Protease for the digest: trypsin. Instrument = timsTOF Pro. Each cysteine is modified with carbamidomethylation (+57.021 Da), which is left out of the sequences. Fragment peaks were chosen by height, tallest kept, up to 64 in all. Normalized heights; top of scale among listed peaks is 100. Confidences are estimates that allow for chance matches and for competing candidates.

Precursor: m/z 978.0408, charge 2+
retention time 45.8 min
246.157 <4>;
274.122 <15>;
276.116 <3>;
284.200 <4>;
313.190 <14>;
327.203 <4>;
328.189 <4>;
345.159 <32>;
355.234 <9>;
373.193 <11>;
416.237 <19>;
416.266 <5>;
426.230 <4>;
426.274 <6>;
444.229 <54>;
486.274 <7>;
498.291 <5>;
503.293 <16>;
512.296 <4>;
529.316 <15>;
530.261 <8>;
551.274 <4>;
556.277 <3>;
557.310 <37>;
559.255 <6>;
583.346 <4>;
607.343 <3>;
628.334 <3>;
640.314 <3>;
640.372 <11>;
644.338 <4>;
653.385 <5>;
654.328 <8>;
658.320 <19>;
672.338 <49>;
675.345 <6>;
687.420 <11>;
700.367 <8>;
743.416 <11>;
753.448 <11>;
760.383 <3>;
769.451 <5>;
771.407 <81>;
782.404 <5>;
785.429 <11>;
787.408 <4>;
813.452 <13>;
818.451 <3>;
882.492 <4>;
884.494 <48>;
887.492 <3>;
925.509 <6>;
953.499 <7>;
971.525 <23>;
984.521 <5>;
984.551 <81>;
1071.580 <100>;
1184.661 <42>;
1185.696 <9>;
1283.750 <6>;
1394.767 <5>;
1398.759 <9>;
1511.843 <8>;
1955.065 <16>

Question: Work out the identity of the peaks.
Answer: [(246.157, "y2 +AR"), (416.266, "y4 +AV"), (503.293, "y5 +S"), (687.420, "y7 +LA"), (887.492, "y9 +AE"), (984.551, "y10 +P"), (1071.580, "y11 +S"), (1184.661, "y12 +L"), (1283.750, "y13 +V"), (1398.759, "y14 +D"), (1511.843, "y15 +L"), (274.122, "b3 +AAM"), (345.159, "b4 +A"), (444.229, "b5 +V"), (557.310, "b6 +L"), (672.338, "b7 +D"), (771.407, "b8 +V"), (884.494, "b9 +L"), (971.525, "b10 +S"), (486.274, "y5-NH3"), (654.328, "b7-H2O"), (953.499, "b10-H2O"), (529.316, "a6"), (743.416, "a8"), (1955.065, "precursor"), (328.189, "int. VLD"), (373.193, "int. AMAV")]

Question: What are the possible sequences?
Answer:
- AAMAVLDVLSPAELASAVAR (confidence 0.99)

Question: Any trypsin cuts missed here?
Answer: There are none.